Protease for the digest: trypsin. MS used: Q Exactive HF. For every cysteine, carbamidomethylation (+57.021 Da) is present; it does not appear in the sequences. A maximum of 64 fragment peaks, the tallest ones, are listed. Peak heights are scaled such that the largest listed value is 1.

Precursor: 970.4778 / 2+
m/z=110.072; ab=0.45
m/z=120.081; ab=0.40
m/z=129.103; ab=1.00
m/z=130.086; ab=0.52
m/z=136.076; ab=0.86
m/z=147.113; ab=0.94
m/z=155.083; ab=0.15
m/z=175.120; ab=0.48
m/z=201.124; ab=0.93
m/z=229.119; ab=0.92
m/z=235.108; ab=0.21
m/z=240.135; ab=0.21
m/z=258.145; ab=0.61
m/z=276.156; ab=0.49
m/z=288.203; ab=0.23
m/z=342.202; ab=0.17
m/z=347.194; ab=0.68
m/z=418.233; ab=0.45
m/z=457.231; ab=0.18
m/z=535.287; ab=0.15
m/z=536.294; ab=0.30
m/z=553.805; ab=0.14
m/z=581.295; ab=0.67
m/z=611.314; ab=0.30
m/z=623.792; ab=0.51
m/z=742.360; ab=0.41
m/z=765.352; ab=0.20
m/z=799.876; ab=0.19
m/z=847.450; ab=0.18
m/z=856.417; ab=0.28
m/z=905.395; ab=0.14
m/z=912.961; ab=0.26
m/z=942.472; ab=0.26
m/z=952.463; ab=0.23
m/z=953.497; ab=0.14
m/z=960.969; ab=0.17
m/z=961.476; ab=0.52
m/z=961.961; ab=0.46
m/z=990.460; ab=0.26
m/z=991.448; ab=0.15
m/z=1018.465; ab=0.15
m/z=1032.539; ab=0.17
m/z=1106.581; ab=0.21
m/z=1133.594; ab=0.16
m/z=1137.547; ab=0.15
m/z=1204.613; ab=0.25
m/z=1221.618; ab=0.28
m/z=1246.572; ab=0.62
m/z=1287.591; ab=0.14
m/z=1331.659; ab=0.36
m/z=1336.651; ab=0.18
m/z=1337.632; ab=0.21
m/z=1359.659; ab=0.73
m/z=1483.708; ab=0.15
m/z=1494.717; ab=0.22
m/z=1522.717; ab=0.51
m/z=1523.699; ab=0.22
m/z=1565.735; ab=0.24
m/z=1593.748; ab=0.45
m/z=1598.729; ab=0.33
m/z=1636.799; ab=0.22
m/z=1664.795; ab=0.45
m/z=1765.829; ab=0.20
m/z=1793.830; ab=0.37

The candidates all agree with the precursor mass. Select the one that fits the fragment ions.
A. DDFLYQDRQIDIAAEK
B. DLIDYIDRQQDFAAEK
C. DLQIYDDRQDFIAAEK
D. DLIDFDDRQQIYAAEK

Pick D, DLIDFDDRQQIYAAEK. Count the b and y ions that match: 9 for A, 17 for B, 11 for C and 27 for D.

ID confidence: high
Ion assignments: 120.081: imm(F); 129.103: y1-H2O; 130.086: y1-NH3; 136.076: imm(Y); 147.113: y1; 201.124: a2; 229.119: b2; 235.108: internal-YA; 258.145: y2-H2O; 276.156: y2; 342.202: b3; 347.194: y3; 418.233: y4; 457.231: b4; 553.805: y9(2+); 581.295: y5; 611.314: y10(2+); 623.792: b10(2+); 742.360: y12(2+); 799.876: y13(2+); 856.417: y14(2+); 912.961: y15(2+); 961.476: parent-H2O(2+); 961.961: parent-NH3(2+); 990.460: b8; 1106.581: y9; 1204.613: y10-NH3; 1221.618: y10; 1246.572: b10; 1331.659: a11; 1336.651: y11; 1359.659: b11; 1483.708: y12; 1494.717: a12; 1522.717: b12; 1593.748: b13; 1598.729: y13; 1636.799: a14; 1664.795: b14; 1793.830: b15